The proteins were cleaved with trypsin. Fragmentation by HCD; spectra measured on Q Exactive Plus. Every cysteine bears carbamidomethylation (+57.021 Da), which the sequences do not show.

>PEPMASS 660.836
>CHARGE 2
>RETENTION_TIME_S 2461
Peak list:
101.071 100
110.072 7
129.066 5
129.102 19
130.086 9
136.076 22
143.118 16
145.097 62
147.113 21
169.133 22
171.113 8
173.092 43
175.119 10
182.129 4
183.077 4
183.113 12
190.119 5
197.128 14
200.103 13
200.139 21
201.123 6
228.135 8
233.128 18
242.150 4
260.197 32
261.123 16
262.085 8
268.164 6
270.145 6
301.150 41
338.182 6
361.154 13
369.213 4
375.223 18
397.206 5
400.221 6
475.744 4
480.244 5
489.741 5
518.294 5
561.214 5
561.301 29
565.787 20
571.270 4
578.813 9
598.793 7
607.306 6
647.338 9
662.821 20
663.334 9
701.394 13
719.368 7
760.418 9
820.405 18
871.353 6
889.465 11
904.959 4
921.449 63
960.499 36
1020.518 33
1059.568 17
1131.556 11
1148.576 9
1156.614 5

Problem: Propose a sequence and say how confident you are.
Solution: TAQVTCVWDLK
ID confidence: 99%
Next best: none

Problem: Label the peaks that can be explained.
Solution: 101.071 = immonium Q, 921.449 = y7, 145.097 = a2, 173.092 = b2, 301.150 = b3, 1020.518 = y8, 260.197 = y2, 561.301 = y4, 147.113 = y1, 200.139 = internal QV-CO, 565.787 = y9-H2O^2+, 129.102 = y1-H2O, 820.405 = y6, 375.223 = y3, 200.103 = internal AQ, 361.154 = internal VTC, 183.113 = internal VT-H2O, 1131.556 = y9-NH3, 130.086 = y1-NH3, 1148.576 = y9, 262.085 = internal TC, 228.135 = internal QV, 400.221 = b4, 201.123 = internal VT, 561.214 = internal CVWD
Likely also present: YPVAEIEETIR/2 at m/z 660.35, with 175.119 = y1, 261.123 = b2, 518.294 = y4, 647.338 = y5, 760.418 = y6, 889.465 = y7, 960.499 = y8, 1059.568 = y9, 1156.614 = y10